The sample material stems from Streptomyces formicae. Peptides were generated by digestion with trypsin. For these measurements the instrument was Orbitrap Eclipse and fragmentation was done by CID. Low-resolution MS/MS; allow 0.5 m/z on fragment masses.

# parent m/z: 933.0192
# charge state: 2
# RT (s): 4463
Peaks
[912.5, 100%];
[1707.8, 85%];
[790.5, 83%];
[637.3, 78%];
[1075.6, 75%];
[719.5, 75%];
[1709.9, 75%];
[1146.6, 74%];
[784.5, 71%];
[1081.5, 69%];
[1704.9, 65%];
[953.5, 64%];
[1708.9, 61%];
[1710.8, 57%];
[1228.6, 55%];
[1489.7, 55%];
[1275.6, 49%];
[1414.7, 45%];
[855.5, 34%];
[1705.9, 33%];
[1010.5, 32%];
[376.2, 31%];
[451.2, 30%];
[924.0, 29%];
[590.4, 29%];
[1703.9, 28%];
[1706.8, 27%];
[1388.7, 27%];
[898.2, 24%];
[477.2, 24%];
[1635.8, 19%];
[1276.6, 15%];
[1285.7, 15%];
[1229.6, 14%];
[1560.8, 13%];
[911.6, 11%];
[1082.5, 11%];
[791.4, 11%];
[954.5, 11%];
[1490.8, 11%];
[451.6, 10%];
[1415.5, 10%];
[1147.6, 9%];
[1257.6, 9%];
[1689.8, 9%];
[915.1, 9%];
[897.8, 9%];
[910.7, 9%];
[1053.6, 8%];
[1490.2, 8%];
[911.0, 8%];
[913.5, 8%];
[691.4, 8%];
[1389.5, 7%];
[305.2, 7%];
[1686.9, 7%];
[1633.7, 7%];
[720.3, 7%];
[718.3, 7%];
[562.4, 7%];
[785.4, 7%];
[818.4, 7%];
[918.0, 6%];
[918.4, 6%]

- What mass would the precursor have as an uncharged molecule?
  Evaluating 2 × (m/z − 1.00728) gives 1864.024 Da.

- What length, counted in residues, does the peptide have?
  The peptide has 12 residues.

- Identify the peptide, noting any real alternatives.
  [TMTpro]-ATLEAYGAFGEK[TMTpro] [high]

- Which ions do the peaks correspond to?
  - 451.2: y1
- 637.3: y3
- 784.5: y4
- 855.5: y5
- 912.5: y6
- 1075.6: y7
- 1146.6: y8
- 1275.6: y9
- 1388.7: y10
- 1489.7: y11
- 376.2: b1
- 477.2: b2
- 590.4: b3
- 719.5: b4
- 790.5: b5
- 953.5: b6
- 1010.5: b7
- 1081.5: b8
- 1228.6: b9
- 1285.7: b10
- 1414.7: b11
- 1257.6: y9-H2O
- 691.4: a4
- 1053.6: a8
- 924.0: p-H2O(2+)
- 720.3: b4 13C
- 785.4: y4 13C
- 791.4: b5 13C
- 913.5: y6 13C
- 954.5: b6 13C
- 1082.5: b8 13C
- 1147.6: y8 13C
- 1229.6: b9 13C
- 1276.6: y9 13C
- 1415.5: b11 13C

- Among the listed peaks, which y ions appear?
  y1, y3, y4, y5, y6, y7, y8, y9, y10 and y11.

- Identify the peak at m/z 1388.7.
  The peak at m/z 1388.7 belongs to y10, i.e. the last 10 residues (LEAYGAFGEK), charge 1+.

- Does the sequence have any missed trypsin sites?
  No missed sites.